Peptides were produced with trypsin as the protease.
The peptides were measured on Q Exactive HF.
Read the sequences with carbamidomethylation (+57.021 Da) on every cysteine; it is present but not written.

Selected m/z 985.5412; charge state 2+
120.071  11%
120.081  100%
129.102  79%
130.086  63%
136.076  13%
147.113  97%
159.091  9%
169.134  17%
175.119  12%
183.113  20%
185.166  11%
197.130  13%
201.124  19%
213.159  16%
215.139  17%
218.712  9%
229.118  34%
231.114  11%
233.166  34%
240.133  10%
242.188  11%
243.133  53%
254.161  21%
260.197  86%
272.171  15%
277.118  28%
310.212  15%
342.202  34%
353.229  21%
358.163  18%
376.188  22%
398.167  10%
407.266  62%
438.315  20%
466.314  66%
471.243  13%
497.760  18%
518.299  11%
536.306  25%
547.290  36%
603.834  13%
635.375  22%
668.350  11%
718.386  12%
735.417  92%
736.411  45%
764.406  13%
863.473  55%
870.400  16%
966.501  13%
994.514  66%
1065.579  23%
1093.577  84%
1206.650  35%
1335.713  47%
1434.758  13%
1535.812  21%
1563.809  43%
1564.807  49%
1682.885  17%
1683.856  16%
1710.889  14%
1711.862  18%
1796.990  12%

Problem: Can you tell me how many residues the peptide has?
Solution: Peptide length = 17 residues.

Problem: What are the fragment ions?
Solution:
147.11  y1 +K
260.20  y2 +I
407.27  y3 +F
536.31  y4 +E
635.38  y5 +V
764.41  y6 +E
254.16  b2 +RP
353.23  b3 +V
466.31  b4 +L
735.42  b7 +PGD
863.47  b8 +Q
994.51  b9 +M
497.76  b9^2
1093.58  b10 +V
547.29  b10^2
1206.65  b11 +L
603.83  b11^2
1335.71  b12 +E
668.35  b12^2
1434.76  b13 +V
1563.81  b14 +E
1710.89  b15 +F
129.10  y1-H2O
130.09  y1-NH3
242.19  y2-H2O
518.30  y4-H2O
718.39  b7-NH3
438.32  a4
1065.58  a10
1682.89  a15
169.13  PV-CO internal
185.17  VL-CO internal
197.13  PV internal
201.12  EV-CO internal
213.16  VL internal
215.14  LE-CO internal
229.12  EV internal
231.11  MV internal
243.13  LE internal
277.12  EF internal
310.21  PVL internal
342.20  VLE internal
358.16  EVE internal
376.19  VEF internal
398.17  PGDQ internal
471.24  LEVE internal
120.08  imm. F
1564.81  b14 iso1

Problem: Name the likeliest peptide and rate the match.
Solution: RPVLPGDQMVLEVEFIK
Reliability: 0.99
Next best: none found

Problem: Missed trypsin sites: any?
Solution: The peptide contains none.